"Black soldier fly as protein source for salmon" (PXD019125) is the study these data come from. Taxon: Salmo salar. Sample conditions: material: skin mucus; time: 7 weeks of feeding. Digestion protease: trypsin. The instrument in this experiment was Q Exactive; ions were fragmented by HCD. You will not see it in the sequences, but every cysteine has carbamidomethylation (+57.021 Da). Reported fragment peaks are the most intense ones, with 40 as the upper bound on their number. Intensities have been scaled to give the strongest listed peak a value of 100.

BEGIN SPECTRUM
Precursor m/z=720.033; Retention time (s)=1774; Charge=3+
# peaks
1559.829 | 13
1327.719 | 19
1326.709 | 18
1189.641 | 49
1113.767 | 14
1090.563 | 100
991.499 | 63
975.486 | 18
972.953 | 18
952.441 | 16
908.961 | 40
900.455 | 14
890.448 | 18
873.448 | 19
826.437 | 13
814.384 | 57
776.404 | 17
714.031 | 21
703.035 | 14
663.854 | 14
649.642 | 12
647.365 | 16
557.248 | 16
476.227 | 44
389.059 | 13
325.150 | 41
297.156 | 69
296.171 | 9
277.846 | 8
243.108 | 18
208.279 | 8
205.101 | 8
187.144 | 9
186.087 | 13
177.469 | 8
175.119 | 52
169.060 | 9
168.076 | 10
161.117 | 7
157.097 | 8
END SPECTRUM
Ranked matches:
1) QGGVASGFQHVVTNEMNVKR (99%)
Mods: none | Formula: C91H148N30O29S | Explained intensity: 72% | Organism: Salmo salar | Order not fixed by the main ion series: Q1-G2, S6-Q9, M16-K19
Annotated peaks: 175.119 is y1 +R, 647.365 is y5, 776.404 is y6 +E, 890.448 is y7 +N, 991.499 is y8 +T, 1090.563 is y9 +V, 1189.641 is y10 +V, 1326.709 is y11 +H, 663.854 is y11++, 873.448 is y15++, 908.961 is y16++ +A, 186.087 is b2 +QG, 243.108 is b3 +G, 900.455 is y16-NH3++, 168.076 is b2-H2O, 169.060 is b2-NH3, 325.150 is b4-NH3, 814.384 is b9-H2O, 952.441 is b10-NH3, 476.227 is b10-H2O++, 714.031 is p-H2O+++, 157.097 is int(GV), 1327.719 is y11 isotope